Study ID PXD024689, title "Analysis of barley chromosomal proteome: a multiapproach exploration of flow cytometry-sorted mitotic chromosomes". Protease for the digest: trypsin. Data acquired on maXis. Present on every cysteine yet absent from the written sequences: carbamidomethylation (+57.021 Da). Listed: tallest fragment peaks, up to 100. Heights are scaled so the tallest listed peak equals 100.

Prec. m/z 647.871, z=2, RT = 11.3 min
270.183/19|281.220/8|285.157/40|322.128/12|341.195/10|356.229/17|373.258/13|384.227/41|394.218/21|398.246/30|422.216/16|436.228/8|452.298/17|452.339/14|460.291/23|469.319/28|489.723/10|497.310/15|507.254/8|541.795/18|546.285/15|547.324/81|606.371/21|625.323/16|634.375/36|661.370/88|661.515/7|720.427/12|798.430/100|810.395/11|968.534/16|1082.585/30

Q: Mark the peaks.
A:
270.18: b3
285.16: internal GGGL
356.23: y3-NH3
373.26: y3
384.23: b5
422.22: internal GLHN
460.29: y4
469.32: a6
497.31: b6
541.80: y11++
547.32: y5
634.38: b7
661.37: y6
798.43: y7
968.53: y9
1082.59: y11

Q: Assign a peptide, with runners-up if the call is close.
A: LVGGGLHNSSVVR
Probability: 99%

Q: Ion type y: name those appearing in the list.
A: y3, y4, y5, y6, y7, y9 and y11.